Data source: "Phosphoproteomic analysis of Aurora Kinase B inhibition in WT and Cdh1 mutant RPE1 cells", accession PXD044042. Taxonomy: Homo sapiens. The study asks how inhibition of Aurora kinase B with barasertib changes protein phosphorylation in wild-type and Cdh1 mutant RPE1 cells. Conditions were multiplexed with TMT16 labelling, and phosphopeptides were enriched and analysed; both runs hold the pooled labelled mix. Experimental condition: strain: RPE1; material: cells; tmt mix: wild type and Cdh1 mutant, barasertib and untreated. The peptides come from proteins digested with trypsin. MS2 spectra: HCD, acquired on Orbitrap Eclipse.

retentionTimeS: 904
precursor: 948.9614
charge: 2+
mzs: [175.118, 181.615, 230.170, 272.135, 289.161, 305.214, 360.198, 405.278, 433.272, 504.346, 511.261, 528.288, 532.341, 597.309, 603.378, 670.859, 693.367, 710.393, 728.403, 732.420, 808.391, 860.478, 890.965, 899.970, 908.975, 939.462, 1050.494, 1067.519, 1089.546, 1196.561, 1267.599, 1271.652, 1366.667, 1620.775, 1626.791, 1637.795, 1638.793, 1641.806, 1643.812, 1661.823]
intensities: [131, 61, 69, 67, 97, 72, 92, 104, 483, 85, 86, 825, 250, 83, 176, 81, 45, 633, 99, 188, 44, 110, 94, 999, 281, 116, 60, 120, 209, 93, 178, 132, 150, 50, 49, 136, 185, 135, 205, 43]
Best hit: [TMTpro]-QVAEQGGDLS[Phospho]PAANR [very strong, 99%]
Modified residues: a TMTpro tag on the N-terminus and phosphorylation on S10
Elemental formula: C69[13C]7H127N22[15N]2O30P
Monoisotopic mass: 1895.9063 Da
Share of listed intensity explained: 77%
From protein: Serine/threonine-protein kinase 10 (STK10, O94804)
Taxon: Homo sapiens
Order not shown by the fragments: G6-D8, L9-S10, P11-A12
Fragment annotation: 175.118 -> y1; 272.135 -> y2-NH3; 289.161 -> y2; 305.214 -> tag ion; 360.198 -> y3; 405.278 -> a1; 433.272 -> b1; 504.346 -> a2; 511.261 -> y5-NH3; 528.288 -> y5; 532.341 -> b2; 597.309 -> y6-H3PO4; 603.378 -> b3; 710.393 -> y7-H3PO4; 732.420 -> b4; 860.478 -> b5; 899.970 -> precursor-H3PO4^2; 939.462 -> y10-H3PO4; 1067.519 -> y11-H3PO4; 1089.546 -> b8; 1196.561 -> y12-H3PO4; 1267.599 -> y13-H3PO4; 1271.652 -> b10-H3PO4; 1366.667 -> y14-H3PO4